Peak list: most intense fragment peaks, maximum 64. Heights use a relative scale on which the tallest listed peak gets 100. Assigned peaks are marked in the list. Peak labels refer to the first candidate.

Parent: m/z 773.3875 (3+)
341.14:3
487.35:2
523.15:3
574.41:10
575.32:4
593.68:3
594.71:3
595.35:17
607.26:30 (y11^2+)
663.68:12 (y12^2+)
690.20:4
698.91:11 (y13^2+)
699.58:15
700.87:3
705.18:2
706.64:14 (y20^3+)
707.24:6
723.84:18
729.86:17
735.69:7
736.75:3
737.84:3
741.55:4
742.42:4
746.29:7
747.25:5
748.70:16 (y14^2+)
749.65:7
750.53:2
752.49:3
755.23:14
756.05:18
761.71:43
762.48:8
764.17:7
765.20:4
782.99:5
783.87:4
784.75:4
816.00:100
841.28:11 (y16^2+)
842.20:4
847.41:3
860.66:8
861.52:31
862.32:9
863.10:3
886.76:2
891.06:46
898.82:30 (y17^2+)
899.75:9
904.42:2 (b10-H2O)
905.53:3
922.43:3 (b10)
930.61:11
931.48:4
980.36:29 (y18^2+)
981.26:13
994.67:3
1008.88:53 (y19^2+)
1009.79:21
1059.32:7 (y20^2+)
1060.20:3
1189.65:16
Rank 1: GGSTGYDNAVALPARADAEELLK
Certainty: 90%
Lower-ranked matches: none close
Mods: none | Molecular formula: C99H160N28O36 | Theoretical neutral mass: 2317.1550 Da | Share of listed intensity explained: 28% | Bond coverage: 9 of 22 | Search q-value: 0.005

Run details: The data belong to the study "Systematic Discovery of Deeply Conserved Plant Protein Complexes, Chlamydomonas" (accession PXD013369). Organism(s): Chlamydomonas reinhardtii. Native lysis (liquid N2 grinding, freeze-thaw, NP40 buffer, sonication) or CelLytic PN nuclear extraction; SEC (BioSep-SEC-s4000) or mixed-bed ion exchange (PolyWAX-PolyWAX-PolyCAT); trypsin digestion (SP3 or in solution); C18 desalting; 75 min topspeed CID LC-MS/MS on Orbitrap Fusion or Fusion Lumos. Sample conditions: run type: fraction series; strain: UTEX 2337 (cell wall-less); material: whole cells; extract: nuclear extract (CelLytic PN kit); method: size exclusion fractionation (BioSep-SEC-s4000), Orbitrap Fusion; fraction: 34. The digestion used trypsin. Expect fragment mass errors of up to 0.5 m/z.